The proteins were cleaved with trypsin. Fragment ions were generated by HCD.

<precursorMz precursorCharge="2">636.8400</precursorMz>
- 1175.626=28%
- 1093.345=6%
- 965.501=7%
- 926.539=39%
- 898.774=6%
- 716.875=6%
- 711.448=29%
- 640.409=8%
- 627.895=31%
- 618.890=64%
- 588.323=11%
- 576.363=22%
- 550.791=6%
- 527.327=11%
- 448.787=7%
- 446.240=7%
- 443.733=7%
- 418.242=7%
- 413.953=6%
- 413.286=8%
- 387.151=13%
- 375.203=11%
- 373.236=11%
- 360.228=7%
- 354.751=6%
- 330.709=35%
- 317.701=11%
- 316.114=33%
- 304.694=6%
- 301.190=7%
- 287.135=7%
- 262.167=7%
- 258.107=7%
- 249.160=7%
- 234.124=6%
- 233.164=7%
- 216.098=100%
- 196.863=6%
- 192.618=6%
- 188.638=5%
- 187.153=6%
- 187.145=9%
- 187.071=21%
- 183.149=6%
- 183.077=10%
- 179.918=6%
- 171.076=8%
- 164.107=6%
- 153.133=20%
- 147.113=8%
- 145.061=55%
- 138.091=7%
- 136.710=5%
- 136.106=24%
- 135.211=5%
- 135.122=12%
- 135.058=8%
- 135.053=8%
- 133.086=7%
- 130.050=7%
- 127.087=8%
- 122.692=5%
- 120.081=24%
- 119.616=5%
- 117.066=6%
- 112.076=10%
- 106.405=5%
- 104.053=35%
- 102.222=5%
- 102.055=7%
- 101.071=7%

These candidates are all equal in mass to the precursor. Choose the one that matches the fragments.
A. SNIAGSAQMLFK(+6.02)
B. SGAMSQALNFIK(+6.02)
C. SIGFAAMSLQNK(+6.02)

B
Matched b and y fragment ions: 2 for A, 8 for B and 1 for C.

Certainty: 99%
What each peak is:
  101.071 Q immonium
  104.053 M immonium
  117.066 a2
  120.081 F immonium
  135.122 y1-H2O
  136.106 y1-NH3
  145.061 b2
  153.133 y1
  216.098 b3
  287.135 internal SQA
  375.203 internal LNF
  413.286 y3
  446.240 internal ALNF
  527.327 y4
  640.409 y5
  711.448 y6
  926.539 y8